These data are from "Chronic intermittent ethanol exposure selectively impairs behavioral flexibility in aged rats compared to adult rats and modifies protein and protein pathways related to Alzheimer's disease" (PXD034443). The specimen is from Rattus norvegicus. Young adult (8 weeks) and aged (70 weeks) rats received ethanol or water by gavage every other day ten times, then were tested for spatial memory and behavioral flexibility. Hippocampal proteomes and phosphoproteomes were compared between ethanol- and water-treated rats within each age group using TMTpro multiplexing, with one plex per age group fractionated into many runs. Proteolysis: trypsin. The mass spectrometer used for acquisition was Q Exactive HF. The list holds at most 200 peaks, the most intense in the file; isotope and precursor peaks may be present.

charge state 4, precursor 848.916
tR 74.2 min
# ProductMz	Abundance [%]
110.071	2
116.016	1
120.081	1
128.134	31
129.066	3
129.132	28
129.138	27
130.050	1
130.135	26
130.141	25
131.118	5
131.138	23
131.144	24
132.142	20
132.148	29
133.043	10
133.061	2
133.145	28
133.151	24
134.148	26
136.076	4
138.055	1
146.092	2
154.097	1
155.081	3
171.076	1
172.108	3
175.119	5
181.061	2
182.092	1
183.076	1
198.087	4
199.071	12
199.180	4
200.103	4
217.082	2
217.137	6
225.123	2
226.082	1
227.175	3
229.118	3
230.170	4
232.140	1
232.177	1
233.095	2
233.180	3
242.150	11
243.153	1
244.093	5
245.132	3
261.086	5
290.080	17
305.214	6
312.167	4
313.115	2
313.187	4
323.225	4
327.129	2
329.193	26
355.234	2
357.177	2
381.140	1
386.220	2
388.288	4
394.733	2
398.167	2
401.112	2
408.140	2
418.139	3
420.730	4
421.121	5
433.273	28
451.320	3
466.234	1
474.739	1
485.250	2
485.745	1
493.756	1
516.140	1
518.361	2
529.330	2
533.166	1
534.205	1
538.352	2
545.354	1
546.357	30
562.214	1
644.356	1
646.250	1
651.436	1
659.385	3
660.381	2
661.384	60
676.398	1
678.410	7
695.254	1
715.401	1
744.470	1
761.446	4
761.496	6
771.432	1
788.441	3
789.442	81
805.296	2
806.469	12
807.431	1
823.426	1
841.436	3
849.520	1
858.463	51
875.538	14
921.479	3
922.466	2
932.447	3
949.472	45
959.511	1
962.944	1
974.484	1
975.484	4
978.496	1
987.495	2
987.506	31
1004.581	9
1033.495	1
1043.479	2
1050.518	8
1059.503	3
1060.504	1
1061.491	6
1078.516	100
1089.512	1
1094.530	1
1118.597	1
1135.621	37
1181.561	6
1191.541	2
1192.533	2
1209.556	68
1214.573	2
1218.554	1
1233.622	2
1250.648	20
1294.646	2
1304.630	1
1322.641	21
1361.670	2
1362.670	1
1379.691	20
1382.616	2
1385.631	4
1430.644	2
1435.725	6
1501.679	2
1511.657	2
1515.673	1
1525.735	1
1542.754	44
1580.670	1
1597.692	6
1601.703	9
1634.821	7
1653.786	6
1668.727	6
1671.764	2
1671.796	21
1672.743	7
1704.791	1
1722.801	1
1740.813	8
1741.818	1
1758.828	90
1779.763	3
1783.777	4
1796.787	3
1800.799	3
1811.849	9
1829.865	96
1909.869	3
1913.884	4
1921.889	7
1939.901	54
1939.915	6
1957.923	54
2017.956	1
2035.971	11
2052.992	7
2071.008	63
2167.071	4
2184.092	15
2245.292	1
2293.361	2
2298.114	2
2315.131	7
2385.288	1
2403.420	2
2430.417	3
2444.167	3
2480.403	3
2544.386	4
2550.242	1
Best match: [+304.2071]-QLDQC[+57.0215]EMILQASEYEDMENK[+304.2071]PGR
Probability: 99%
Other contenders: n/a
Bond coverage: 22 of 22 | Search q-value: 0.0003 | From protein: 5'-deoxynucleotidase HDDC2 (Hddc2, A0ABK0L4Q4) | Location: 136-158 | Organism: Rattus norvegicus | Observed mass: 3391.635 Da
Ions assigned: 175.119 is y(1); 232.140 is y(2); 329.193 is y(3); 761.496 is y(4); 875.538 is y(5); 1004.581 is y(6); 1135.621 is y(7); 1250.648 is y(8); 1379.691 is y(9); 1542.754 is y(10); 1671.796 is y(11); 1758.828 is y(12); 1829.865 is y(13); 1957.923 is y(14); 2071.008 is y(15); 2184.092 is y(16); 2315.131 is y(17); 2444.167 is y(18); 433.273 is b(1); 546.357 is b(2); 661.384 is b(3); 789.442 is b(4); 949.472 is b(5); 1078.516 is b(6); 1209.556 is b(7); 1322.641 is b(8); 1435.725 is b(9); 1634.821 is b(11); 312.167 is y(3)-17; 744.470 is y(4)-17; 1118.597 is y(7)-17; 1233.622 is y(8)-17; 1361.670 is y(9)-18; 1525.735 is y(10)-17; 1653.786 is y(11)-18; 1740.813 is y(12)-18; 1811.849 is y(13)-18; 1939.915 is y(14)-18; 2052.992 is y(15)-18; 2167.071 is y(16)-17; 2298.114 is y(17)-17; 529.330 is b(2)-17; 644.356 is b(3)-17; 771.432 is b(4)-18; 932.447 is b(5)-17; 1061.491 is b(6)-17; 1191.541 is b(7)-18; 1304.630 is b(8)-18; 518.361 is a(2); 761.446 is a(4); 921.479 is a(5); 1050.518 is a(6); 1181.561 is a(7); 1294.646 is a(8); 155.081 is internal-PG; 172.108 is internal-QA-28; 199.071 is internal-SE-18; 199.180 is internal-IL-28; 200.103 is internal-QA; 217.082 is internal-SE; 217.137 is internal-MI-28; 227.175 is internal-IL; 229.118 is internal-LD; 242.150 is internal-LQ; 244.093 is internal-DQ; 245.132 is internal-MI; 290.080 is internal-C[+57.0215]E; 313.187 is internal-LQA; 355.234 is internal-ILQ; 357.177 is internal-LDQ; 408.140 is internal-YED; 418.139 is internal-QC[+57.0215]E; 421.121 is internal-C[+57.0215]EM; 533.166 is internal-DQC[+57.0215]E; 534.205 is internal-C[+57.0215]EMI; 676.398 is internal-ENK[+304.2071]; 807.431 is internal-MENK[+304.2071]; 133.043 is Imm-C(cam); 136.076 is Imm-Y; 305.214 is cleaved tag; 128.134 is reporter ion; 129.132 is reporter ion; 129.138 is reporter ion; 130.135 is reporter ion; 130.141 is reporter ion; 131.138 is reporter ion; 131.144 is reporter ion; 132.142 is reporter ion; 132.148 is reporter ion; 133.145 is reporter ion; 133.151 is reporter ion; 134.148 is reporter ion; 243.153 is internal-LQ iso1; 1362.670 is y(9)-18 iso1; 1741.818 is y(12)-18 iso1